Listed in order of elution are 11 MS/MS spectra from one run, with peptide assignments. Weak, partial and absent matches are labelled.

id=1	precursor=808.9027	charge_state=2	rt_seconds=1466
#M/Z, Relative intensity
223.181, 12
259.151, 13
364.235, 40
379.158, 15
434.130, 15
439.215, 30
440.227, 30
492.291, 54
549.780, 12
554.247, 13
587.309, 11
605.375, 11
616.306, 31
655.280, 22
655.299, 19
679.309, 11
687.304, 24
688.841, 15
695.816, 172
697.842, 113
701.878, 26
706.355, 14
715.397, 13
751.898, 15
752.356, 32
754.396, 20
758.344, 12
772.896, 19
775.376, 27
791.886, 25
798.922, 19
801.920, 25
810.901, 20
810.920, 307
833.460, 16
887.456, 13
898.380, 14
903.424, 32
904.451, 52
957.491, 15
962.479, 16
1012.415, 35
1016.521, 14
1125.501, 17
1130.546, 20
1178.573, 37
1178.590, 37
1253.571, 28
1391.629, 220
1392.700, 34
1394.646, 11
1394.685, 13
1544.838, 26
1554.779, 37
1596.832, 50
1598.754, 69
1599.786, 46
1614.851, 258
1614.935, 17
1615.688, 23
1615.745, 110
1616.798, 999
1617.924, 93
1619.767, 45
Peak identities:
b3: 364.235
y3: 439.215
b4: 492.291
y4: 554.247
b5: 605.375
y5: 655.299
y11-17^2+: 687.304
y11^2+: 695.816
y12^2+: 752.356
b7: 833.460
y7: 898.380
y8: 1012.415
y9: 1125.501
b10: 1178.573
y10: 1253.571
Peptide: ILHQLNNETDYEK
Est. probability: 90%
Other contenders: none in contention

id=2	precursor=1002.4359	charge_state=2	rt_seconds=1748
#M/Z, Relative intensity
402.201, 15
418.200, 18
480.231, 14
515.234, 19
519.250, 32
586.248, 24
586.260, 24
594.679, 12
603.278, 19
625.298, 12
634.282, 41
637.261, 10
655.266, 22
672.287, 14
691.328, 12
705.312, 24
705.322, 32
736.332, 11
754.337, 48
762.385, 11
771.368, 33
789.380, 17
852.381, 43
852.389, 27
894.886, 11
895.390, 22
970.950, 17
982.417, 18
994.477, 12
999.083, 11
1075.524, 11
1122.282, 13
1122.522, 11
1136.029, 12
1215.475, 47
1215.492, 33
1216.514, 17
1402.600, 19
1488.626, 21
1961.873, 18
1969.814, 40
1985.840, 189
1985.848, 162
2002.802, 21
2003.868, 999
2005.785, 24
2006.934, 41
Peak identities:
b4: 402.201
y3: 418.200
y4: 519.250
b6-17: 586.248
b6: 603.278
y5: 634.282
b7-18: 672.287
y6: 705.312
b8-18: 771.368
b8: 789.380
y7: 852.381
y16^2+: 894.886
y16^2+ isotope: 895.390
y10: 1215.492
y13: 1488.626
prec: 2003.868
Peptide: QSVSNSSVSM(+15.99)EFADTENR
Est. probability: 90%
Other contenders: none in contention

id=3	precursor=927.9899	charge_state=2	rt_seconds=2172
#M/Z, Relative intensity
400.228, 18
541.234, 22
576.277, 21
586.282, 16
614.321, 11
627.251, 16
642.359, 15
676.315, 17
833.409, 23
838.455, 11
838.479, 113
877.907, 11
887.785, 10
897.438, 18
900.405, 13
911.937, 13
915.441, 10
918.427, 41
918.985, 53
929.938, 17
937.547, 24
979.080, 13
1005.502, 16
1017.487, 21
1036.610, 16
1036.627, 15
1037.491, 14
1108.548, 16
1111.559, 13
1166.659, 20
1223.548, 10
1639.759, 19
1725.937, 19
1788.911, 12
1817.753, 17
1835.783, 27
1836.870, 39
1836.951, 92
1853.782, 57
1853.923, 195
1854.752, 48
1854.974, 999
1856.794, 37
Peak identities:
y3: 400.228
b5: 576.277
y5: 642.359
y7: 838.479
b8-18: 900.405
b8: 918.427
prec-18^2+: 918.985
y8: 937.547
b9: 1017.487
y9: 1036.610
y15: 1725.937
prec: 1854.974
Peptide: EGKFNNEVVPVEIPQR
Est. probability: 90%
Other contenders: none in contention

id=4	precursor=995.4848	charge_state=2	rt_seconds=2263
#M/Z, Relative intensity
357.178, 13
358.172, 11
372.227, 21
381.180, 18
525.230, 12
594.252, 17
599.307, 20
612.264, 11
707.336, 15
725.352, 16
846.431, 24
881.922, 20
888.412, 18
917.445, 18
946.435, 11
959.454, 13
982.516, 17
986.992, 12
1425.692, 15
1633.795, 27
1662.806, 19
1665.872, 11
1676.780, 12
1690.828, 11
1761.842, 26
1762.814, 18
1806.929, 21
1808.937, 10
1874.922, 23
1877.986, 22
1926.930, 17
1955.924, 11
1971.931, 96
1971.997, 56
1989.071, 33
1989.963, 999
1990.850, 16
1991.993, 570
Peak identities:
b3: 357.178
b5: 599.307
y6-18: 707.336
y6: 725.352
y14^2+: 881.922
y7: 888.412
y13: 1633.795
prec: 1989.963
Peptide: NLEIENNKFYFTSENK
Est. probability: 90%
Other contenders: none in contention

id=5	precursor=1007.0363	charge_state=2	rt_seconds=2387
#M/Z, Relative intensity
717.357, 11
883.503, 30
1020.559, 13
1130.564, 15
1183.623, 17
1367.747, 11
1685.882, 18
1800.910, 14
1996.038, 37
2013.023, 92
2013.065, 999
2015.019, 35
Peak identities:
b7: 717.357
y8: 883.503
y9: 1020.559
b10: 1130.564
y10: 1183.623
y12: 1367.747
y15: 1685.882
y16: 1800.910
prec: 2013.065
Peptide: VIDNGFAIYHGPINQNLK
Est. probability: 90%
Other contenders: none in contention

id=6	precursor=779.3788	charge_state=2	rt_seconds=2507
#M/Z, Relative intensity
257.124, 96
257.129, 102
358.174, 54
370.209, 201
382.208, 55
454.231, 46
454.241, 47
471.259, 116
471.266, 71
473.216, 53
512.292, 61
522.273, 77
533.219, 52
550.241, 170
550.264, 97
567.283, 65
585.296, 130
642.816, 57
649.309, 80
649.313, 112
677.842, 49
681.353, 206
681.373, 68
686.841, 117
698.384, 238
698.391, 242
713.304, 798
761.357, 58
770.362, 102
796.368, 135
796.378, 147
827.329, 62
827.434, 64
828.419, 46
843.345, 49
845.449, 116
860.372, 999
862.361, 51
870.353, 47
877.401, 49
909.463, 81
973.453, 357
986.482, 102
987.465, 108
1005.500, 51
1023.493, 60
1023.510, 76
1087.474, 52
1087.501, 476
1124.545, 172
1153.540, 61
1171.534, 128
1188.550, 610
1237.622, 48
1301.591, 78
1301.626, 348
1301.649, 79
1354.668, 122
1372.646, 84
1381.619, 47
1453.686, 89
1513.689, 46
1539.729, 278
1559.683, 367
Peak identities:
b3: 257.124
b4: 370.209
b5-17: 454.231
b5: 471.259
y4-17: 533.219
y4: 550.241
b6-18: 567.283
b6: 585.296
y10-17^2+: 642.816
y5-64: 649.309
y11-18^2+: 677.842
b7-17: 681.353
y11^2+: 686.841
b7: 698.384
y5: 713.304
prec-18^2+: 770.362
y6-64: 796.378
b8-18: 827.434
b8-17: 828.419
y6-17: 843.345
b8: 845.449
y6: 860.372
y7-64: 909.463
y7: 973.453
y8: 1087.501
y9-64: 1124.545
y9-17: 1171.534
y9: 1188.550
y10: 1301.626
y11-18: 1354.668
y11: 1372.646
Peptide: NAAITNLFYM(+15.99)NNR
Est. probability: 99%
Other contenders: none in contention

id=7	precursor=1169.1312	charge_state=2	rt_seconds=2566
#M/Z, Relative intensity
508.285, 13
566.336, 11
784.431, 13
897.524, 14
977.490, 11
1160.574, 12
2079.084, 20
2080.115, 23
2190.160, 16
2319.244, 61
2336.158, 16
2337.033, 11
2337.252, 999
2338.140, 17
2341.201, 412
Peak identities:
b4: 508.285
b6: 784.431
b7: 897.524
y18: 2080.115
y19-18: 2190.160
prec: 2337.252
Peptide: EKHILYIGGTPYESNIVYLK
Est. probability: 60%
Other contenders: none in contention

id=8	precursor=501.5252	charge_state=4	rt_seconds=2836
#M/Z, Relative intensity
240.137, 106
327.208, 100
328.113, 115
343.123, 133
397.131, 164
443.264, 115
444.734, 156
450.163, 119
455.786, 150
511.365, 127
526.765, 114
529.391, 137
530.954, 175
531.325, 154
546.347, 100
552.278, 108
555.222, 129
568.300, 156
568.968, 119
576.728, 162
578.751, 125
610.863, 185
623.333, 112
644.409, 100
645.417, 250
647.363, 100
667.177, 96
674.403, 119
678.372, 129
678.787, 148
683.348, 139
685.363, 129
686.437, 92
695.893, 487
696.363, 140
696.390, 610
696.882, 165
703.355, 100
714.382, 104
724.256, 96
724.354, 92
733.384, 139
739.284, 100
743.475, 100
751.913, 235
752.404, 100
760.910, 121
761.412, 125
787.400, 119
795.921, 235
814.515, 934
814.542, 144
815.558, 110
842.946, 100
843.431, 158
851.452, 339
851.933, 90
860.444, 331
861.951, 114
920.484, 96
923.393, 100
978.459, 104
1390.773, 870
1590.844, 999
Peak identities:
y4: 529.391
y14^3+: 530.954
y5: 644.409
y12^2+: 695.893
y12^2+ isotope: 696.390
y6: 743.475
y14-17^2+: 787.400
y14^2+: 795.921
y7: 814.515
y15-18^2+: 851.452
y15-17^2+: 851.933
y15^2+: 860.444
b17-17^2+: 920.484
y12: 1390.773
y14: 1590.844
Peptide: ALVEAEGDFEKAVDILRK
Est. probability: 90%
Other contenders: none in contention

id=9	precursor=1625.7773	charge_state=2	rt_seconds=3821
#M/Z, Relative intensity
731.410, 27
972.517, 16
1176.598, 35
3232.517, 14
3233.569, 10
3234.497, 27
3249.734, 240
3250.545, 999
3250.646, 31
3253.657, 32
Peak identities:
y6: 731.410
b9: 972.517
y10: 1176.598
prec: 3250.545
Peptide: VQTALQSMLNGFYDSGTNFPANYSIDIQR
Est. probability: 60%
Other contenders: none in contention

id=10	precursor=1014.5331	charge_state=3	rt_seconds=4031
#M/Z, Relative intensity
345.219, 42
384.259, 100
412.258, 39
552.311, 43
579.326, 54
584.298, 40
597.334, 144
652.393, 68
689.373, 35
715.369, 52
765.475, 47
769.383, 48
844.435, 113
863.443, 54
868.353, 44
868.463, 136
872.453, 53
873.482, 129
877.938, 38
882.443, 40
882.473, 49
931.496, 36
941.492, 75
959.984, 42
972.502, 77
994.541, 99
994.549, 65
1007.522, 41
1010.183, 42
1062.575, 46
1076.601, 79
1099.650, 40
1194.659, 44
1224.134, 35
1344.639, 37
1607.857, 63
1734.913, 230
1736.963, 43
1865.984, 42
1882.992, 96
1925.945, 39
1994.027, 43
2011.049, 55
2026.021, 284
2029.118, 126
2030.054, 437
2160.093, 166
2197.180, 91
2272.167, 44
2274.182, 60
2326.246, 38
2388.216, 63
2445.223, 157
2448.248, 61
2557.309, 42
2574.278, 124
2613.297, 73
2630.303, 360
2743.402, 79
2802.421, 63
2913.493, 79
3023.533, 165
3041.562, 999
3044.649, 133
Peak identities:
a5: 384.259
b5: 412.258
b7-18: 579.326
b7: 597.334
y5: 652.393
y12-17^2+: 689.373
y6: 765.475
b9: 769.383
b10: 882.473
y17^2+: 941.492
y8: 994.541
y9-17: 1076.601
y10: 1194.659
y16: 1734.913
y18-18: 2011.049
y19: 2160.093
y21: 2388.216
y22: 2445.223
y24-17: 2613.297
y24: 2630.303
y25: 2743.402
y27: 2913.493
prec: 3041.562
Peptide: AGLGLGQGDLMFFPEGGSLTVNDIIHNIR
Est. probability: 90%
Other contenders: none in contention

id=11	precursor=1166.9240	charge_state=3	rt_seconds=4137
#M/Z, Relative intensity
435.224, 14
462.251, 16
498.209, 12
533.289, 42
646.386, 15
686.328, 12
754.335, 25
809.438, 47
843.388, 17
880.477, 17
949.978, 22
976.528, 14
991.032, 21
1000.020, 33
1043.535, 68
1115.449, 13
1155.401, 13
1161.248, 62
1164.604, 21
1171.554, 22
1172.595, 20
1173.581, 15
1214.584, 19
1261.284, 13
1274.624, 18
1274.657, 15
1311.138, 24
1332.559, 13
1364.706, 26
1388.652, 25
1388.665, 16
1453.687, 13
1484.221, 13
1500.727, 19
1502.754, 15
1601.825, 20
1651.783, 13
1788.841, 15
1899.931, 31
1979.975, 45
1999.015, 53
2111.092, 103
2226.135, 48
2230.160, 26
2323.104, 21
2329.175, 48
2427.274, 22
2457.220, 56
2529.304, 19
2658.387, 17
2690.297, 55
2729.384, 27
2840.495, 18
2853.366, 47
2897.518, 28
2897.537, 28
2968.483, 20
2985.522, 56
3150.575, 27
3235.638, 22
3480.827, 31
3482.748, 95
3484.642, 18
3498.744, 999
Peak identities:
y4: 462.251
y5: 533.289
y6: 646.386
y12-17^2+: 686.328
b7-18: 754.335
y7: 809.438
b8: 843.388
y8: 880.477
b18^2+: 949.978
y9: 1043.535
prec-17^3+: 1161.248
y21^2+: 1164.604
b11: 1171.554
y10: 1172.595
y12: 1388.652
b19-18: 1979.975
b20: 2111.092
b21: 2226.135
y22: 2427.274
b25: 2690.297
y26: 2840.495
b26: 2853.366
y27: 2897.518
b29: 3150.575
prec: 3498.744
Peptide: TYSYSGLAQTVVDGKNTLVLDTEYAYIALSDK
Est. probability: 99%
Other contenders: none in contention

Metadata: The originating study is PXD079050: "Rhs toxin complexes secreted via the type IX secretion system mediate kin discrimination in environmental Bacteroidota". The sample comes from Chryseobacterium nematophagum. Experimental condition: material: culture supernatant (secreted proteins); genotype: wild type; time: overnight culture; extract: TCA precipitation. Digest: trypsin. The spectra were recorded on timsTOF HT.